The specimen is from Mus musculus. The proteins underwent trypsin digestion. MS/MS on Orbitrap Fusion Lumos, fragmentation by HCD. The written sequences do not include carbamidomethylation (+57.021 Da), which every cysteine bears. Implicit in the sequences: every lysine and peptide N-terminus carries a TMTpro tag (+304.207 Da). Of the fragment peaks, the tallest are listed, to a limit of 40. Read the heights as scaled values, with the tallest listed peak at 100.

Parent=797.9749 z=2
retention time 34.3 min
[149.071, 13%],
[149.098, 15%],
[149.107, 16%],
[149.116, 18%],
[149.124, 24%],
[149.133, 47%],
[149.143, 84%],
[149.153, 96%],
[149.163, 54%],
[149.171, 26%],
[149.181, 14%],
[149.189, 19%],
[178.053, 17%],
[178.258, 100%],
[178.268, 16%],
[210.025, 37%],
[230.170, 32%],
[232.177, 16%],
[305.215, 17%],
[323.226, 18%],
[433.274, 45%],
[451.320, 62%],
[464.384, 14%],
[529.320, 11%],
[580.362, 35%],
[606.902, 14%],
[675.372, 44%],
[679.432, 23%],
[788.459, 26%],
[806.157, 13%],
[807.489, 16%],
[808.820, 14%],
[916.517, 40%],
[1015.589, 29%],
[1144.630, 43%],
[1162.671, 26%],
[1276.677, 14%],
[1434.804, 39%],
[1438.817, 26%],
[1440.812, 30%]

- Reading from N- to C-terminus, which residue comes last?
  K, lysine.

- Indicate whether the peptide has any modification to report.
  No.

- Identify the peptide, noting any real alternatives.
  #1 QGGQLQVEK (prob. 0.99)

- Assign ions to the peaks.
  y1: 451.320
b1: 433.274
b4: 675.372
b8: 1144.630
b6: 916.517
y2: 580.362
b7: 1015.589
y8: 1162.671
b5: 788.459
y3: 679.432
cleaved tag: 305.215
y4: 807.489

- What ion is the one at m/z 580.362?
  The peak at m/z 580.362 is y2: the last 2 residues (EK), charge 1+.

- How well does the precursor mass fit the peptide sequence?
  That is an error of +1.1 ppm, since the calculated m/z is 797.9741.

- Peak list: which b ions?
  b1, b4, b5, b6, b7 and b8.

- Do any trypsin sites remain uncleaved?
  None.